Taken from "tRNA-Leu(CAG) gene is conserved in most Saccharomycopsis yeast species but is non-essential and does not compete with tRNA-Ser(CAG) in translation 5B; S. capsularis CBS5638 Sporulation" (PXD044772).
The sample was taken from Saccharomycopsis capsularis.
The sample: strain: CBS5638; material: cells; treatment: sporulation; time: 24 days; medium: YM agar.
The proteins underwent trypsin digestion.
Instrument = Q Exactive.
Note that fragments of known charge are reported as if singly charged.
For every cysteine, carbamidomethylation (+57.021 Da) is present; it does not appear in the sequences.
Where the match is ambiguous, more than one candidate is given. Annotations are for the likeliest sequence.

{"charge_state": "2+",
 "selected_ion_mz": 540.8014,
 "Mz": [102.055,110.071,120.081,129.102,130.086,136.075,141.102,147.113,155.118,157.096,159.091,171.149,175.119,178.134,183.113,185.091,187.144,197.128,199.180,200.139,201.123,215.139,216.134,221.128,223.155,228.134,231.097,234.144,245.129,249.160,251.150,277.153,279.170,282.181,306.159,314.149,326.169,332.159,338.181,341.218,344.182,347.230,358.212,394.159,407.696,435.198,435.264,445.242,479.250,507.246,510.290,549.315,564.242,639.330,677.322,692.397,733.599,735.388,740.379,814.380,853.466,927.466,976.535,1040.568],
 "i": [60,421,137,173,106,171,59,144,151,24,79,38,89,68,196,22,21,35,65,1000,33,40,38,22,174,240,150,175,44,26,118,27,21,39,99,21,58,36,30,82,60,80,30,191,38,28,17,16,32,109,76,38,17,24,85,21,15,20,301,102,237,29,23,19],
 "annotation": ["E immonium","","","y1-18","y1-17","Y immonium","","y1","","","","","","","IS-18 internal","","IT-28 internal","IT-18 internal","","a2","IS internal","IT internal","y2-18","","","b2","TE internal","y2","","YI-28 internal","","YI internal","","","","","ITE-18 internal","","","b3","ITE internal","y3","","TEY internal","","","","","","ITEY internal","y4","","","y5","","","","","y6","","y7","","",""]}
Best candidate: NLITEYISK (99%)
Modifications: none
Formula: C49H81N11O16
Explained intensity: 63%
Cleavages seen: 7 of 8
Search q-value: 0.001
Observed mass: 1079.588 Da
Residues the ladder does not order: N1-L2